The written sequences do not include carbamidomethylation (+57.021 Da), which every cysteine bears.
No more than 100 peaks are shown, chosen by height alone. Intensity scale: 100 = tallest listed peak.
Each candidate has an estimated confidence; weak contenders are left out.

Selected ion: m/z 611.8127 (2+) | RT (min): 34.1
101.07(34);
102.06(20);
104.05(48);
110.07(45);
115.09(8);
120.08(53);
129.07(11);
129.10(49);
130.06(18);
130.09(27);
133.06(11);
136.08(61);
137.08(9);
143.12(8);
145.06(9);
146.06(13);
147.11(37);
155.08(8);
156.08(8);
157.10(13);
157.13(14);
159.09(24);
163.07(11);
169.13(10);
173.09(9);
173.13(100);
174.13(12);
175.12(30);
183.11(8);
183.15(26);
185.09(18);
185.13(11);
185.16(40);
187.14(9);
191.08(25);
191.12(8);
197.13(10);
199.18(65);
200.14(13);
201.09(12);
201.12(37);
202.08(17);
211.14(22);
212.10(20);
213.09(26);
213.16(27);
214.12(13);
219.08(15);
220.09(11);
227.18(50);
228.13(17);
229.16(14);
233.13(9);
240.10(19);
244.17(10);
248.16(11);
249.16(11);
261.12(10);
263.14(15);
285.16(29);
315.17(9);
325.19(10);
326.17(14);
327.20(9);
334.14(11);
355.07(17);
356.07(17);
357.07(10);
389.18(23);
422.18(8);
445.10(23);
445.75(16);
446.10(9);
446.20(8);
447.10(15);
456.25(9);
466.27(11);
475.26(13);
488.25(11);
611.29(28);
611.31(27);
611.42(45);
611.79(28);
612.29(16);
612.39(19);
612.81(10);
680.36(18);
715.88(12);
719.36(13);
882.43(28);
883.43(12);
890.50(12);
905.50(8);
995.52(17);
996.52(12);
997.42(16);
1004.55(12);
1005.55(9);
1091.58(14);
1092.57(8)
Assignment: MSGGPIDVTFAK (0.80)
Peak identities:
immonium F	120.08
y1-H2O	129.10
immonium M	104.05
y2-NH3	201.12
y1	147.11
y1-NH3	130.09
a2	191.08
y6	680.36
y8(2+)	445.75
b2	219.08
y11	1091.58
y2-H2O	200.14
y8	890.50
y10	1004.55
y4	466.27
y10 13C	1005.55

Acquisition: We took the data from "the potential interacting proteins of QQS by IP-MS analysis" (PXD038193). The sample is from Arabidopsis thaliana. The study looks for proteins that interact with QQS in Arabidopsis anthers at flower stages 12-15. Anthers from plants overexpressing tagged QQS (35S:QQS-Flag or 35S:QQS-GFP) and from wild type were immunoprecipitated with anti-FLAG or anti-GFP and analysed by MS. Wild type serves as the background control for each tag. Protein cleavage by trypsin. Fragmentation by HCD; spectra measured on LTQ.